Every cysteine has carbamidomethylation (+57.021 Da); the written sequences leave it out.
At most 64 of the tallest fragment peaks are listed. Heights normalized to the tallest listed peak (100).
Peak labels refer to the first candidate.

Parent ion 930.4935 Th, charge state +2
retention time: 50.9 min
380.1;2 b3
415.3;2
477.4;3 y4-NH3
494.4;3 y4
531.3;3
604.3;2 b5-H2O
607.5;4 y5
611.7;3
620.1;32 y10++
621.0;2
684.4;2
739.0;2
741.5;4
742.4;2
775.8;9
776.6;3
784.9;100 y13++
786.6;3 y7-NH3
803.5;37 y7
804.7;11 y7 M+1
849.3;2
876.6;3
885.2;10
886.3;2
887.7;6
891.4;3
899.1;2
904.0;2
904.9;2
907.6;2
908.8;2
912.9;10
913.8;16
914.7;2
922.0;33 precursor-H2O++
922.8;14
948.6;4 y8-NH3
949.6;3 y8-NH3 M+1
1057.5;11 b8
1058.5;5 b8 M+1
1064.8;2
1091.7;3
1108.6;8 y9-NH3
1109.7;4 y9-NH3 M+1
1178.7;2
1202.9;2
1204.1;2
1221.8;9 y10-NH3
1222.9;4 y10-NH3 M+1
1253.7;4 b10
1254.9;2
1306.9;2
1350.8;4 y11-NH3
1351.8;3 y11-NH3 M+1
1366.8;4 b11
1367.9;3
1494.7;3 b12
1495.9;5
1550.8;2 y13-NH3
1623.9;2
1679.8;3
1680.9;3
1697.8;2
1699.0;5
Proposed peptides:
1. YESLELCR[Label:13C(6)]PVLQQGR[Label:13C(6)] | confident, 99%
Chemical formula: C67[13C]12H130N24O25S; Calculated monoisotopic mass: 1858.9762 Da; Precursor error: -2.0 ppm; Share of listed intensity explained: 67%; Cleavages seen: 7 of 14; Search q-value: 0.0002; Observed mass: 1858.972 Da; Order not shown by the fragments: Y1-E2, L4-E5, L6-R8, P9-V10, Q13-R15

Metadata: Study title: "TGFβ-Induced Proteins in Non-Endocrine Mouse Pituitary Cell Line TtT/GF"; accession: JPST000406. The sample was taken from Mus musculus. Experimental condition: strain: TtT/GF; material: cultured cells; silac mix: vehicle (light) and SB431542 TGFβ receptor I inhibitor (heavy); fraction: fraction 10. Proteolysis was carried out with trypsin. Data were collected on LTQ Orbitrap. MS2 resolution: low (0.5 m/z tolerance).